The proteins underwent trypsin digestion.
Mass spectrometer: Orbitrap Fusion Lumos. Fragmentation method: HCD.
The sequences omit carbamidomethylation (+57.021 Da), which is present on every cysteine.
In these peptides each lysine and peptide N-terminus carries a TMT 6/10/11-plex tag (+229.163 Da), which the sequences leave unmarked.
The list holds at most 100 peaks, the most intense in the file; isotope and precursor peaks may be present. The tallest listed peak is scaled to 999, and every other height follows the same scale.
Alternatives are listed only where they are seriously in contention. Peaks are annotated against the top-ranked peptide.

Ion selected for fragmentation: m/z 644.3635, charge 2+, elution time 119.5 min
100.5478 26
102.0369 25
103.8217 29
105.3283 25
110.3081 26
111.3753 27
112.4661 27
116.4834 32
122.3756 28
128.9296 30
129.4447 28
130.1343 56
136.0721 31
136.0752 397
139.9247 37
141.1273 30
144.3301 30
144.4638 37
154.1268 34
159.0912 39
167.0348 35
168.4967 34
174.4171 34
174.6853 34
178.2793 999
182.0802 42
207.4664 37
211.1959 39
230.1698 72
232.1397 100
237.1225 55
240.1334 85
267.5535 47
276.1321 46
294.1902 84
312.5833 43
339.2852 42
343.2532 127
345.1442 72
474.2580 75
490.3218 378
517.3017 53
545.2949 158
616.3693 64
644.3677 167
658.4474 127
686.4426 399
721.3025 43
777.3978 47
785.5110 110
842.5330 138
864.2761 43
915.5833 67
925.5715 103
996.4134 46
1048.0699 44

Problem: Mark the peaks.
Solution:
m/z 182.0802: y1 +Y
m/z 345.1442: y2 +Y
m/z 343.2532: b1 +L
m/z 490.3218: b2 +F
m/z 686.4426: b4 +PV
m/z 785.5110: b5 +V
m/z 842.5330: b6 +G
m/z 925.5715: b7-H2O
m/z 658.4474: a4
m/z 136.0752: imm Y
m/z 230.1698: whole tag
m/z 130.1343: reporter

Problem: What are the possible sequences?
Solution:
- LFPVVGTYY, probability 0.99

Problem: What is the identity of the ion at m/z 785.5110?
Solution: What appears at m/z 785.5110 is b5, namely the first 5 residues (LFPVV), charge 1+.